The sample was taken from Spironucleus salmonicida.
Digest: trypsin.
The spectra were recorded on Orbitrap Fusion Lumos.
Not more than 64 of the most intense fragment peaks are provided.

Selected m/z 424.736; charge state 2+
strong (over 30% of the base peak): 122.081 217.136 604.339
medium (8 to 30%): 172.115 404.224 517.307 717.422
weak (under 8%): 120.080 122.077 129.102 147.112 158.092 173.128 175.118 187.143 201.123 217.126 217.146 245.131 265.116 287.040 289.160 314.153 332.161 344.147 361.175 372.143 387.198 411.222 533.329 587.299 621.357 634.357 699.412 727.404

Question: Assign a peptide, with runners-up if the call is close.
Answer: {"MLSIQTR": "high"}

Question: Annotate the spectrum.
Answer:
mz,ion
158.092,y1-NH3
173.128,internal LS-CO
175.118,y1
201.123,internal LS
217.136,a2
245.131,b2
314.153,b3-H2O
332.161,b3
387.198,y3-NH3
404.224,y3
517.307,y4
604.339,y5
699.412,y6-H2O
717.422,y6

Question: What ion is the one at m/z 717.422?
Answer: m/z 717.422 is due to y6, that is, the last 6 residues (LSIQTR), charge 1+.

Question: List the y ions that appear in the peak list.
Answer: y1, y3, y4, y5 and y6.